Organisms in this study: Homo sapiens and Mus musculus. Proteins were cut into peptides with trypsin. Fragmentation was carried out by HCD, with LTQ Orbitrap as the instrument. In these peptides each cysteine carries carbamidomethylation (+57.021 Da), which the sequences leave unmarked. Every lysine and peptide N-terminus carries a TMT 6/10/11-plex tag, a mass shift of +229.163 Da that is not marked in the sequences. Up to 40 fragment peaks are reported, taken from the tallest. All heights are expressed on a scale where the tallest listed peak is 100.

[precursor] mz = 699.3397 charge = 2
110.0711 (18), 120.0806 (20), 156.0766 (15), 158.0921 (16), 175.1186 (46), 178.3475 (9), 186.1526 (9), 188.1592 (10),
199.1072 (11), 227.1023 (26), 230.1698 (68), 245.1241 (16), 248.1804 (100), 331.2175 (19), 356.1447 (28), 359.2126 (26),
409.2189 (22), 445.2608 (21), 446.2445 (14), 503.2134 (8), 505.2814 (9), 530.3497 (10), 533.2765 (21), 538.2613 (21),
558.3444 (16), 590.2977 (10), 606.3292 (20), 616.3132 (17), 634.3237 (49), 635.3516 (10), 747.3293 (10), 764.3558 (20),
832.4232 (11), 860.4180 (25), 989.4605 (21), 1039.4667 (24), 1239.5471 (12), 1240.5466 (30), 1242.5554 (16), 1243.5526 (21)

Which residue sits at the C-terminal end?
Arginine, i.e. R.

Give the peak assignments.
120.0806 is F immonium | 158.0921 is y1-NH3 | 175.1186 is y1 | 199.1072 is TP internal | 227.1023 is PE internal | 230.1698 is tag ion | 245.1241 is y2-NH3 | 331.2175 is a1 | 356.1447 is PEE internal | 359.2126 is b1 | 409.2189 is y3 | 446.2445 is b2 | 503.2134 is PEEF internal | 505.2814 is a3 | 533.2765 is b3 | 538.2613 is y4 | 606.3292 is a4 | 616.3132 is b4-H2O | 634.3237 is b4 | 747.3293 is y6-NH3 | 764.3558 is y6 | 832.4232 is a6 | 860.4180 is b6 | 989.4605 is b7 | 1039.4667 is y9

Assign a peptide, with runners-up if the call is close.
ESSTPEEFSR
Estimated confidence: 99%

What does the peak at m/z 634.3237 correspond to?
The peak at m/z 634.3237 belongs to b4, i.e. the first 4 residues (ESST), charge 1+.